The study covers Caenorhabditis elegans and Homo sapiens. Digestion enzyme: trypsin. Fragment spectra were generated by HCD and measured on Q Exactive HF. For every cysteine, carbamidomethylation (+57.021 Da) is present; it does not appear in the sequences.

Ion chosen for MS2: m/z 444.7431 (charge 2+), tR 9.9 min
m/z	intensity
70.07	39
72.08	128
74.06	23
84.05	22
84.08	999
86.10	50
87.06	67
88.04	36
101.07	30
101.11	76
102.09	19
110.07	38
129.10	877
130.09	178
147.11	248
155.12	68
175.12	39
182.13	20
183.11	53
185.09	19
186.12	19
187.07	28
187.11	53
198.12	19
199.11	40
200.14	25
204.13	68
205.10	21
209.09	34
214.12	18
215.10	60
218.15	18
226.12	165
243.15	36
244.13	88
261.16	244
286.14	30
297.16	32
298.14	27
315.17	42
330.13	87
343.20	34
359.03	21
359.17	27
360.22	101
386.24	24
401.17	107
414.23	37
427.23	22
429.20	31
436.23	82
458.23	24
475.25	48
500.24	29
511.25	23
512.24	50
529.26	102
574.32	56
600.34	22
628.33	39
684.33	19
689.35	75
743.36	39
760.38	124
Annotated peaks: immonium V 72.08 | immonium K-NH3 84.08 | immonium N 87.06 | immonium D 88.04 | a1+ 101.11 | y1-H2O+ 129.10 | y1-NH3+ 130.09 | y1+ 147.11 | b2-H2O+ 182.13 | b2-NH3+ 183.11 | b4-NH3++ 199.11 | b2+ 200.14 | y2-H2O+ 243.15 | y2-NH3+ 244.13 | y2+ 261.16 | ADV internal 286.14 | b3-H2O+ 297.16 | b3-NH3+ 298.14 | b3+ 315.17 | DVD internal 330.13 | y3-NH3+ 343.20 | y3+ 360.22 | a4+ 386.24 | ADVD internal 401.17 | b4+ 414.23 | DVDV internal 429.20 | p-NH3++ 436.23 | y4+ 475.25 | b5-H2O+ 511.25 | b5-NH3+ 512.24 | b5+ 529.26 | y5+ 574.32 | a6+ 600.34 | b6+ 628.33 | y6+ 689.35 | y7-NH3+ 743.36 | y7+ 760.38
Top hit: KADVDVNK [very high]
PTMs: none
Precursor mass error: +0.5 ppm
Explained intensity: 81%
Stretches of unproven order: none